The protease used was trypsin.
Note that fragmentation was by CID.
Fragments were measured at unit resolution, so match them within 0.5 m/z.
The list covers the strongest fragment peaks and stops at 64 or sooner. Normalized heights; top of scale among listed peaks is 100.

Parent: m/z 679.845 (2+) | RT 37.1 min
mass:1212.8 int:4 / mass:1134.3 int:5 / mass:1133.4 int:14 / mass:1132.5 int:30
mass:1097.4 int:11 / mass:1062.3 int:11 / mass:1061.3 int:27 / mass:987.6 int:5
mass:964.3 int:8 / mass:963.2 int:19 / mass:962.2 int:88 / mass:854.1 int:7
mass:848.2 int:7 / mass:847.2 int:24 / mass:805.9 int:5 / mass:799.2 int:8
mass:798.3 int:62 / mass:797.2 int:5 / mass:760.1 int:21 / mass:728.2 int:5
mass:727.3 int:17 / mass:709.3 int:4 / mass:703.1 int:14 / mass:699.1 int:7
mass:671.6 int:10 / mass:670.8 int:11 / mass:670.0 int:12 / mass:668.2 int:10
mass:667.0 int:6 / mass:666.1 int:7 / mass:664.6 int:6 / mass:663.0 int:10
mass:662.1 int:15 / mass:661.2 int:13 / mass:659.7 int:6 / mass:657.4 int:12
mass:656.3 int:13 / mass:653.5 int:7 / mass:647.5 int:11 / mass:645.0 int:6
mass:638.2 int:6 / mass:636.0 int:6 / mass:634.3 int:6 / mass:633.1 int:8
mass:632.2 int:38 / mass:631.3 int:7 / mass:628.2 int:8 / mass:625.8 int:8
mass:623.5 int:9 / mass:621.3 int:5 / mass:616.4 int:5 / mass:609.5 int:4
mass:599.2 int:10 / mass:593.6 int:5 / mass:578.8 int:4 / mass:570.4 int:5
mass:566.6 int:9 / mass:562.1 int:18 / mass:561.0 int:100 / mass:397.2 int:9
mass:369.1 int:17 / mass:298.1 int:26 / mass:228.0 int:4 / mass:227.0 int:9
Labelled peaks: 561.0 is y5 | 632.2 is y6 | 703.1 is y7 | 760.1 is y8 | 847.2 is y9 | 962.2 is y10 | 1061.3 is y11 | 1132.5 is y12 | 566.6 is y12++ | 623.5 is y13++ | 227.0 is b2 | 298.1 is b3 | 397.2 is b4 | 599.2 is b6 | 656.3 is b7 | 727.3 is b8 | 798.3 is b9 | 1097.4 is b12 | 638.2 is b7-H2O | 709.3 is b8-H2O | 369.1 is a4 | 628.2 is a7 | 562.1 is y5 13C | 633.1 is y6 13C | 728.2 is b8 13C | 799.2 is b9 13C | 848.2 is y9 13C | 963.2 is y10 13C | 1062.3 is y11 13C | 1133.4 is y12 13C
What it could be:
  LLAVDSGAAPSDDK (99%)
Modified residues: none
Intensity explained: 72%
Backbone bonds with an ion: 10 of 13
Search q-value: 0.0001
Precursor neutral mass: 1357.675 Da
Order taken from the database: P10-D12, D13-K14